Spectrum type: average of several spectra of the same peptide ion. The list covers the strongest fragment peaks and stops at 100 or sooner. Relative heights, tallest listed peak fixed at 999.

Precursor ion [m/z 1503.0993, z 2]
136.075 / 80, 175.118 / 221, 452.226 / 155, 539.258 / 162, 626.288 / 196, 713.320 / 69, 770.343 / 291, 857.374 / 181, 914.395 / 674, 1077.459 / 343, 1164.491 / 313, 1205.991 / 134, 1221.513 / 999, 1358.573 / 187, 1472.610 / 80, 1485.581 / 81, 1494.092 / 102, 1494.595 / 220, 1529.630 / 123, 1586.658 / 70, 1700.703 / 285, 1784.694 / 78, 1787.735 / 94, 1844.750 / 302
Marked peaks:
imm. Y 136.075
y_1 175.118
y_4 452.226
y_5 539.258
y_6 626.288
y_7 713.320
y_8 770.343
y_9 857.374
y_10 914.395
y_11 1077.459
y_12 1164.491
y_13 1221.513
y_14 1358.573
y_16 1472.610
prec-H2O^2+ 1494.092
prec-NH3^2+ 1494.595
y_17 1529.630
y_18 1586.658
y_20 1700.703
b_23 1784.694
y_21 1787.735
y_22 1844.750
Assignment: GSGGSSYGSGGGSYGSGGGGGGHGSYGSGSSSGGYR
How sure: 0.99
Formula: C119H169N41O52
Calculated mass: 3004.1840 Da
Matched intensity: 96%
Source protein: Keratin, type II cytoskeletal 1 (KRT1, P04264)
Residues: 553-588

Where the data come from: The specimen is from Homo sapiens. Fragmentation type: HCD.